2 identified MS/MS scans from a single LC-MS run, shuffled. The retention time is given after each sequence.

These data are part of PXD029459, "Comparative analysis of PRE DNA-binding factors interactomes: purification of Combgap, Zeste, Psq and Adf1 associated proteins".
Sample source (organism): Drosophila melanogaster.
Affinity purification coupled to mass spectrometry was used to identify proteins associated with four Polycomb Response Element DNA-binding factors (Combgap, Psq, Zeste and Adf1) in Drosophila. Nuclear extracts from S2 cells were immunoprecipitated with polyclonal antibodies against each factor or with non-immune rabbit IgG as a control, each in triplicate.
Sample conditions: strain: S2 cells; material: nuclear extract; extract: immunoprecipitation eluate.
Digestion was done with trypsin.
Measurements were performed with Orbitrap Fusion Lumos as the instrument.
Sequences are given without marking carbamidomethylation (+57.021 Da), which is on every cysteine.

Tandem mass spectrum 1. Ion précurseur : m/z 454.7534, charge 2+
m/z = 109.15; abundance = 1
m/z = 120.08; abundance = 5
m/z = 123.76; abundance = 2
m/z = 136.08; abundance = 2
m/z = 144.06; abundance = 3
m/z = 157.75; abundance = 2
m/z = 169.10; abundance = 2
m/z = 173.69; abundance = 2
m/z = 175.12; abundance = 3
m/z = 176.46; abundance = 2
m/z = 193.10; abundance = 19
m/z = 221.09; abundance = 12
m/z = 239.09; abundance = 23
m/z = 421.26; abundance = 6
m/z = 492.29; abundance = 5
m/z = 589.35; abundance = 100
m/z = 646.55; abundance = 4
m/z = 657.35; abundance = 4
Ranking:
  GYVPAFVR [near certain]
Fragment assignments: {"y1": 175.12, "y3": 421.26, "y4": 492.29, "y5": 589.35, "b2": 221.09, "a2": 193.10, "int(PA)": 169.10, "immonium F": 120.08, "immonium Y": 136.08}
tR = 43.5 min

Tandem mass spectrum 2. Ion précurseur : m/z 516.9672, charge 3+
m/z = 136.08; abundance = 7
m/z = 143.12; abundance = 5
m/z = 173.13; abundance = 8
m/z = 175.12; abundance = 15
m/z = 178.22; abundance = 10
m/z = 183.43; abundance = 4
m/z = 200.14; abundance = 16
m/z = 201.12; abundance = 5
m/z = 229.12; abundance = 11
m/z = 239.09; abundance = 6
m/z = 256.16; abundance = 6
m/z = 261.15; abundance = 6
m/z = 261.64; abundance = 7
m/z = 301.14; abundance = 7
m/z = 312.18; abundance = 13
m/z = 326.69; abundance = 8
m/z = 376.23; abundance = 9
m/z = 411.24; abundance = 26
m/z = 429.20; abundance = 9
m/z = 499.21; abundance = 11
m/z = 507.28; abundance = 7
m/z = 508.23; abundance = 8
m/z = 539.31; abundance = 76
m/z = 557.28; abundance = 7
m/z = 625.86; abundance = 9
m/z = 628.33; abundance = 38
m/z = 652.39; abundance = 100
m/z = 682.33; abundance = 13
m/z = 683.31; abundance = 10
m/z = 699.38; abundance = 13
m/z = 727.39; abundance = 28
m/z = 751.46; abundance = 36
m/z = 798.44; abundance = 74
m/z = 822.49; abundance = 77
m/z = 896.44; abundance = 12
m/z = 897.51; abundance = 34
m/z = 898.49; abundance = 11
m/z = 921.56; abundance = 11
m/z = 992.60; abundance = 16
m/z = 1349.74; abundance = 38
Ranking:
  AKVEEAVAVLQVHR [near certain]
Fragment assignments: {"y1": 175.12, "y2": 312.18, "y3": 411.24, "y4": 539.31, "y5": 652.39, "y5^2+": 326.69, "y6": 751.46, "y6^2+": 376.23, "y7": 822.49, "y8": 921.56, "y9": 992.60, "y12": 1349.74, "b2": 200.14, "b6": 628.33, "b7": 727.39, "b8": 798.44, "b9": 897.51, "y4-NH3^2+": 261.64, "int(VE-CO)": 201.12, "int(VE)": 229.12, "int(VEEA)": 429.20}
tR = 32.2 min